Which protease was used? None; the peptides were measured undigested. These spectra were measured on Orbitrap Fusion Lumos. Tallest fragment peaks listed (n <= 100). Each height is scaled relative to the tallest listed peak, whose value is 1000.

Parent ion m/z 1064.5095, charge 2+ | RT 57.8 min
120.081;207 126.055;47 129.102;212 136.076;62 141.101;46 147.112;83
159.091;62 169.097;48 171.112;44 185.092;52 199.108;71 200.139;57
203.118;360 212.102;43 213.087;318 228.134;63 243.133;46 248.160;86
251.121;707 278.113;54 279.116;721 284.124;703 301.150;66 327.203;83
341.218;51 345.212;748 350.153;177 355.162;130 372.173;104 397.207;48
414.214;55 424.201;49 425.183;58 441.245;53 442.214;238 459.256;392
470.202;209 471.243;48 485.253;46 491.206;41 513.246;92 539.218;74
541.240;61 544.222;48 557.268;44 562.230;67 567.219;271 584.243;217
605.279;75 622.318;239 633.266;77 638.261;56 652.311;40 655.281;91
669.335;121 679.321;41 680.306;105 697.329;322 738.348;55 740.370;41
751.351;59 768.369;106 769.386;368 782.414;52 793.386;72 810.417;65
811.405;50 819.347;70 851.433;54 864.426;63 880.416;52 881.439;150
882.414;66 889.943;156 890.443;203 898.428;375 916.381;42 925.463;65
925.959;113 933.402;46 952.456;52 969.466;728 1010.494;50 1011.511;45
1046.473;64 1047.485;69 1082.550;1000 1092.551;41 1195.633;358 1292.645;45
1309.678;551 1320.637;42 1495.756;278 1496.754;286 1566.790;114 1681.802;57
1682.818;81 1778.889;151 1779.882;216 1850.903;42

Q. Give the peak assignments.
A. y1 (147.112), y2 (248.160), y3 (345.212), y4 (459.256), y5 (622.318), y6 (769.386), y7 (898.428), y8 (969.466), y9 (1082.550), y10 (1195.633), y11 (1309.678), y12 (1495.756), y13 (1566.790), y15++ (889.943), y16++ (925.463), b2 (279.116), b3 (350.153), b5 (562.230), b6 (633.266), b7 (819.347), b9 (1046.473), y1-H2O (129.102), y3-H2O (327.203), y4-H2O (441.245), y7-H2O (880.416), y11-NH3 (1292.645), b5-H2O (544.222), a2 (251.121), AP-CO internal (141.101), AP internal (169.097), PT-CO internal (171.112), PD-CO internal (185.092), PT internal (199.108), NI-CO internal (200.139), NP internal (212.102), PD internal (213.087), NI internal (228.134), YN internal (278.113), APD internal (284.124), NIL internal (341.218), APDA internal (355.162), WNI internal (414.214), FYN internal (425.183), PDAW internal (470.202), AWNI internal (485.253), PDAWN internal (584.243), PDAWNI internal (697.329), F immonium (120.081), Y immonium (136.076), W immonium (159.091), y15++ isotope (890.443), y16++ isotope (925.959), b9 isotope (1047.485), y12 isotope (1496.754)

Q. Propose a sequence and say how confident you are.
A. FMAPDAWNILAEFYNPTK (0.99)

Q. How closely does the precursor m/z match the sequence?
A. Referenced to the computed m/z of 1064.5141, the error is -4.3 ppm.

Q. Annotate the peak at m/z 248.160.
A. The ion y2 accounts for m/z 248.160: the last 2 residues (TK), charge 1+.

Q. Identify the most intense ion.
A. It is y9 at m/z 1082.550: the last 9 residues (LAEFYNPTK), charge 1+.

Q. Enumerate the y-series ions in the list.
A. y1, y2, y3, y4, y5, y6, y7, y8, y9, y10, y11, y12, y13, y15 and y16.